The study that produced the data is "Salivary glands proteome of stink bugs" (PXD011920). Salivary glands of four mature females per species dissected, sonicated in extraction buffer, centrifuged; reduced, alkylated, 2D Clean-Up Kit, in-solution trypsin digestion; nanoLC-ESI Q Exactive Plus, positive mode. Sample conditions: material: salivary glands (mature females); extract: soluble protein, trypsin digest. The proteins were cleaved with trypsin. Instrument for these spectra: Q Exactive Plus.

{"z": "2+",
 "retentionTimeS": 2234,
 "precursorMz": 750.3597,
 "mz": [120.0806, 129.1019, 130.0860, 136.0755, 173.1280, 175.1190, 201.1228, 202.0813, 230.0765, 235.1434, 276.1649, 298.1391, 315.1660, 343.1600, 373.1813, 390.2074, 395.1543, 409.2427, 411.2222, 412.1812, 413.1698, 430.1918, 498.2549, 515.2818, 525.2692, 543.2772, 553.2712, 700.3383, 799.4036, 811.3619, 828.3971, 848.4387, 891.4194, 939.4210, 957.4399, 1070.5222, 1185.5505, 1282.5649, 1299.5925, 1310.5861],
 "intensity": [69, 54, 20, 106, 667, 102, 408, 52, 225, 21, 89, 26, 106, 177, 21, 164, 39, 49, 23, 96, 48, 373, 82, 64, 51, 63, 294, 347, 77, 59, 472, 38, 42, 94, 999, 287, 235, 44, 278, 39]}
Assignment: SLNDIEQFYNTR
Conf.: 99%
Formula: C65H98N18O23; Calculated monoisotopic mass: 1498.7052 Da; Error: -0.2 ppm; Explained intensity: 92%; Precursor neutral mass: 1498.705 Da; Order not shown by the fragments: S1-L2
Peak labels: 120.0806 is Imm-F; 136.0755 is Imm-Y; 173.1280 is a2; 175.1190 is y1; 201.1228 is b2; 202.0813 is int ND-CO; 230.0765 is int ND; 276.1649 is y2; 298.1391 is b3-NH3; 315.1660 is b3; 343.1600 is int LND; 373.1813 is y3-NH3; 390.2074 is y3; 412.1812 is b4-H2O; 413.1698 is b4-NH3; 430.1918 is b4; 515.2818 is a5; 525.2692 is b5-H2O; 543.2772 is b5; 553.2712 is y4; 700.3383 is y5; 828.3971 is y6; 939.4210 is y7-H2O; 957.4399 is y7; 1070.5222 is y8; 1185.5505 is y9; 1282.5649 is y10-NH3; 1299.5925 is y10